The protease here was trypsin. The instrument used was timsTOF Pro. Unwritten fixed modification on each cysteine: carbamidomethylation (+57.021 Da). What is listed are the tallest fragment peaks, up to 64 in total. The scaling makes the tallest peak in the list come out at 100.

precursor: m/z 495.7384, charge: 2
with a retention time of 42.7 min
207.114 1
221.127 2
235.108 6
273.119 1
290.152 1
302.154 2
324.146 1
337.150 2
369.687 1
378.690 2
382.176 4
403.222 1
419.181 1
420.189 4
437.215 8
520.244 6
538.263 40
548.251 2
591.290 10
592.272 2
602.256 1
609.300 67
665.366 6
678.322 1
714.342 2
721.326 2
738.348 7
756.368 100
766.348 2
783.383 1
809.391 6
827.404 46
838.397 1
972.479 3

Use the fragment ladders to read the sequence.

The precursor sits at m/z 495.7384 with charge 2+, so the neutral mass is 989.462 Da.

Beginning at water plus a proton (19.018), read the y ions from the C-terminus:
y ion 437.215: +418.197 = an unassigned stretch
y ion 538.263: +101.048 = T
y ion 609.300: +71.037 = A
y ion 756.368: +147.068 = F
y ion 827.404: +71.036 = A
What remains between the final y ion and the whole peptide (MH+)? 163.07 = Y

b series, read from the N-terminus, starting from a proton (1.007):
b2 235.108: +234.101 = a gap that could be A + Y, or F + S, or H + P
b3 382.176: +147.068 = F

The steps fix YAFAT[418.197 Da], where a mass stands for residues that they leave open.

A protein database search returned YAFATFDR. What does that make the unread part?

FDR accounts for the 418.197 gap (calc. 418.196).
Whole peptide: calculated 989.461 Da, measured 989.462.

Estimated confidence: 0.99
Explained peaks: a2 (207.114); b2 (235.108); y2-NH3 (273.119); int. AFA (290.152); y6-H2O++ (369.687); y6++ (378.690); b3 (382.176); y3-NH3 (420.189); y3 (437.215); y4 (538.263); y5-H2O (591.290); y5-NH3 (592.272); y5 (609.300); y6 (756.368); y7-H2O (809.391); y7 (827.404)